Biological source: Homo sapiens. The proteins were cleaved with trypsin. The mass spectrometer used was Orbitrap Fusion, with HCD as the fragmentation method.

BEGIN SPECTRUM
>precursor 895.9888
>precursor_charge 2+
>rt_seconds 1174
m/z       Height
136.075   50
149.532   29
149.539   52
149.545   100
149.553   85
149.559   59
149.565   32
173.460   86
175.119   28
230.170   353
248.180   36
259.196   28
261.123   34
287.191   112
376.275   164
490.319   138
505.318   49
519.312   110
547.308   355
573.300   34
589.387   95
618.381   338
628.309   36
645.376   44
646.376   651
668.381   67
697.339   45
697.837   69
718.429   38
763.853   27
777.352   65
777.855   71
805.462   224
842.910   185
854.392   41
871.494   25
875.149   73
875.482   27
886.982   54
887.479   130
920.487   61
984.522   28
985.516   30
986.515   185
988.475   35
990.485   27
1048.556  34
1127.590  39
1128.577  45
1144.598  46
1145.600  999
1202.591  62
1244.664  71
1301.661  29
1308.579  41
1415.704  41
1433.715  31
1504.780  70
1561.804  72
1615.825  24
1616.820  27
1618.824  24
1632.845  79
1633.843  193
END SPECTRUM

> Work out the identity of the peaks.
y1 +K(tmt) = 376.28 | y2 +N = 490.32 | y3 +V = 589.39 | y4 +E = 718.43 | y5 +S = 805.46 | y6 +D = 920.49 | y7 +Q = 1048.56 | y8 +P = 1145.60 | y8^2 = 573.30 | y9 +V = 1244.66 | y11 +PY = 1504.78 | b1 +(tmt)-G = 287.19 | b3 +PY = 547.31 | b4 +V = 646.38 | b6 +PQ = 871.49 | b7 +D = 986.52 | b9 +SE = 1202.59 | b10 +V = 1301.66 | b11 +N = 1415.70 | y8-H2O = 1127.59 | y8-NH3 = 1128.58 | a1 = 259.20 | a3 = 519.31 | a4 = 618.38 | prec-H2O^2 = 886.98 | prec-NH3^2 = 887.48 | internal PY = 261.12 | Imm-Y = 136.08 | whole tag = 230.17

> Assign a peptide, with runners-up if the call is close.
(tmt)-GPYVPQDSEVNK(tmt)
Assignment confidence: very strong, 99%

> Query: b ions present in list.
b1, b3, b4, b6, b7, b9, b10 and b11.